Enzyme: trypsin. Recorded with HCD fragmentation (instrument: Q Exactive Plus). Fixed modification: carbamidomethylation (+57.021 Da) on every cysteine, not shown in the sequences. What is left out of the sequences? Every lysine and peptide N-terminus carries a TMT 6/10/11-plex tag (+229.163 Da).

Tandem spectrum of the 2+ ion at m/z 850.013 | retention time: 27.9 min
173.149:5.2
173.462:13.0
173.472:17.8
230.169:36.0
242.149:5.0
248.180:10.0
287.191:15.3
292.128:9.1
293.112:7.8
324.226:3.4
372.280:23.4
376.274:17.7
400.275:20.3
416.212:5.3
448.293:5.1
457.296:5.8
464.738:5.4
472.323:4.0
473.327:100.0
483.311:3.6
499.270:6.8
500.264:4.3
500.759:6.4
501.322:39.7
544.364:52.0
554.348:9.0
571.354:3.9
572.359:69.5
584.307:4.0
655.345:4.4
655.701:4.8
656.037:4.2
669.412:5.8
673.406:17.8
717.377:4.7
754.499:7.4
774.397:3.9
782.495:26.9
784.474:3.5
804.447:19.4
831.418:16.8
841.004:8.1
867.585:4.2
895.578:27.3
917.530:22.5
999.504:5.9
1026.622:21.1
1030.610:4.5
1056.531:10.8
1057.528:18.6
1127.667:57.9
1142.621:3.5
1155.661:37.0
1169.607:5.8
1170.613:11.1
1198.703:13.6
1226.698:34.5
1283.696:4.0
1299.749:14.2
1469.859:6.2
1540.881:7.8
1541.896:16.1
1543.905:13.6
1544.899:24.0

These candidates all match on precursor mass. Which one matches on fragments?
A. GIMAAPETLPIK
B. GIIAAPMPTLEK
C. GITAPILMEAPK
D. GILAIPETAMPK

C
Matched b and y ions by option: 5 for A, 4 for B, 20 for C and 6 for D.

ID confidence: 99%
Peaks accounted for: 230.17 intact tag; 287.19 b1; 324.23 int(PIL); 372.28 a2; 376.27 y1; 400.28 b2; 473.33 y2; 483.31 b3-H2O; 501.32 b3; 544.36 y3; 554.35 b4-H2O; 572.36 b4; 584.31 int(PILME); 655.35 int(PILMEA); 669.41 b5; 673.41 y4; 754.50 a6; 782.50 b6; 804.45 y5; 841.00 p-H2O 2+; 867.59 a7; 895.58 b7; 917.53 y6; 1026.62 b8; 1030.61 y7; 1127.67 y8; 1155.66 b9; 1198.70 y9; 1226.70 b10; 1299.75 y10